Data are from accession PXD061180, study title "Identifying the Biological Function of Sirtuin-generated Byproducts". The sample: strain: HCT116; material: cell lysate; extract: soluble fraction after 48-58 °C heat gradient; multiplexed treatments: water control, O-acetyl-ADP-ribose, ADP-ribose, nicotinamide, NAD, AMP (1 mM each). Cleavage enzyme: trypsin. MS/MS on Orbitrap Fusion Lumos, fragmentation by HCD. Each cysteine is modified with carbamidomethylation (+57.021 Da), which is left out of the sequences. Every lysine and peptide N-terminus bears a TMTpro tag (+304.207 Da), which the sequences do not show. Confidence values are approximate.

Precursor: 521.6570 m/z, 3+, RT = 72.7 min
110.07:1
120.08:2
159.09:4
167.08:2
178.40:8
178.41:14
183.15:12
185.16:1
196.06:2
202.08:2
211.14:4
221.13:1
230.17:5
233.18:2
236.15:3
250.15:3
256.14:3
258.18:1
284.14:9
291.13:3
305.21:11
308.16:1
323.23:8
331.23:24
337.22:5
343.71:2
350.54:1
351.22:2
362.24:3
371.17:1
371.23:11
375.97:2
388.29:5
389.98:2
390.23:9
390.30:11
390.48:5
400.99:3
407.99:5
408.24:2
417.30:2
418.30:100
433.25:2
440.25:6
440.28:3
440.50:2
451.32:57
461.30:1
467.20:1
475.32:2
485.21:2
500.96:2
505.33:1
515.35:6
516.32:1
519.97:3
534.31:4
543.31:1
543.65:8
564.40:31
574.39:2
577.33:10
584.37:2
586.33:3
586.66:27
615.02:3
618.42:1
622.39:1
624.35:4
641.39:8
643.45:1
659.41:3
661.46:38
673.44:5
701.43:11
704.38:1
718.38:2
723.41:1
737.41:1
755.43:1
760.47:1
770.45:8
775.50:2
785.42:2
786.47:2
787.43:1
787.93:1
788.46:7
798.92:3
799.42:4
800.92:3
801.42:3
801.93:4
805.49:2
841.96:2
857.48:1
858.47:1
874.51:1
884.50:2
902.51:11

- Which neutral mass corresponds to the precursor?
  Using (m/z − 1.00728) × 3, the mass is 1561.949 Da.

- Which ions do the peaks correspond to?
  - 451.32: y1
- 564.40: y2
- 661.46: y3
- 331.23: y3 2+
- 775.50: y4
- 418.30: b1
- 515.35: b2
- 701.43: b3
- 788.46: b4
- 902.51: b5
- 643.45: y3-H2O
- 770.45: b4-H2O
- 884.50: b5-H2O
- 390.30: a1
- 673.44: a3
- 760.47: a4
- 874.51: a5
- 183.15: internal PL-CO
- 202.08: internal SN
- 211.14: internal PL
- 256.14: internal PW-CO
- 284.14: internal PW
- 371.17: internal PWS
- 485.21: internal PWSN
- 159.09: imm W
- 305.21: tag ion

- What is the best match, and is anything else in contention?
  LPWSNPLK - 99%